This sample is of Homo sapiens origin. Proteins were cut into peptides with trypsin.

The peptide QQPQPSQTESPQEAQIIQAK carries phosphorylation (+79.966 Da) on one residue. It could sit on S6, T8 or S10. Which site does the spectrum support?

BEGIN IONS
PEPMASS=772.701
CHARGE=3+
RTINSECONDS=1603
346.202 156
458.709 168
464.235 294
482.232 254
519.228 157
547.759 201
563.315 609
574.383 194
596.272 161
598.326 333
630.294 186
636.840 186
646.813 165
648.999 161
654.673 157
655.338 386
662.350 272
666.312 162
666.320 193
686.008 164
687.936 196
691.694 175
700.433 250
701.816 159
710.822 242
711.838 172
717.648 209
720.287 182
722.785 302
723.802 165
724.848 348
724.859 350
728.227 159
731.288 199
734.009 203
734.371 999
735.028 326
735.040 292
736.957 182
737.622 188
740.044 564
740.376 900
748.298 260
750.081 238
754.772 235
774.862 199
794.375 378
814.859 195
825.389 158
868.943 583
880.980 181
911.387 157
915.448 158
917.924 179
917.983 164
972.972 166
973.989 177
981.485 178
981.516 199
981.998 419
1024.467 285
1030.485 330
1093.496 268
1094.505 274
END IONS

The assignment to S10 agrees with y(11)++ at 646.813 and b(9) at 1024.467, while the assignment to T8 does not. b(6) at 666.320, b(7) at 794.375 and b(9) at 1024.467: consistent with S10, not with S6. It is on S10, making the peptide QQPQPSQTES[Phospho]PQEAQIIQAK.

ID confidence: very strong, 98%
Annotated peaks:
346.20 → y(3)
482.23 → b(4)
563.32 → y(10)++
646.81 → y(11)++
662.35 → y(12)-H3PO4++
666.32 → b(6)
700.43 → y(6)
740.04 → p-H3PO4+++
740.38 → p-H3PO4+++ isotope
794.38 → b(7)
868.94 → y(16)-H3PO4++
917.92 → y(16)++
981.49 → y(18)-H3PO4++
1024.47 → b(9)
1030.49 → y(18)++
1093.50 → b(10)-H3PO4
1094.51 → y(19)++